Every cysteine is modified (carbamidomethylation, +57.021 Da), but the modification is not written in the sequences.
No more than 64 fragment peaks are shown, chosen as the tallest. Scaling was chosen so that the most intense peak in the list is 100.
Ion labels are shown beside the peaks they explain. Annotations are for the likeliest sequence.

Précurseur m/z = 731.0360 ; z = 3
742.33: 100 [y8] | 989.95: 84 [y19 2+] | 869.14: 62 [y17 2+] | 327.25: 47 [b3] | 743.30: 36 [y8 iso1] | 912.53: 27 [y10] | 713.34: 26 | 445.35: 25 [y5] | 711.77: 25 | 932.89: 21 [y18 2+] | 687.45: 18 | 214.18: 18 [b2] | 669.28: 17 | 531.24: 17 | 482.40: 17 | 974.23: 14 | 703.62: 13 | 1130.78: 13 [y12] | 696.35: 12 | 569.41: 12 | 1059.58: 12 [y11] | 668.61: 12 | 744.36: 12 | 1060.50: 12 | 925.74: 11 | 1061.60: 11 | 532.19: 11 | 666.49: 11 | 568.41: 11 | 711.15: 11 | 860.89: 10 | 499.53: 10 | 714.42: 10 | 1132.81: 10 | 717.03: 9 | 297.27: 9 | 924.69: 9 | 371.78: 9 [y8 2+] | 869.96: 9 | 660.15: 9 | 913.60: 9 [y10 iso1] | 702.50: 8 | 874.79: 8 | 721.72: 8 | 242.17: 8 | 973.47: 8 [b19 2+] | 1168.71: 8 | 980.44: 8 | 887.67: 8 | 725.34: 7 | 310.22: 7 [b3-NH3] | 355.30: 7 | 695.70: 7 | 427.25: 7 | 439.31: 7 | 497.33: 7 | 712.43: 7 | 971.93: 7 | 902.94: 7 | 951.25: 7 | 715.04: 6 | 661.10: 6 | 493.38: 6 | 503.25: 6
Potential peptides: {"NVLQPIGWDAFGLPAEGAAVK plus a calcium ion in place of two protons (+37.947 Da), site not determined": "40%"}

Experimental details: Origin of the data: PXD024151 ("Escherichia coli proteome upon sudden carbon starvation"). The sample was prepared from Escherichia coli. Sample conditions: material: cells. Digestion enzyme: trypsin. Precursors were fragmented using CID; instrument: LTQ Orbitrap Elite. Fragments were measured at unit resolution, so match them within 0.5 m/z.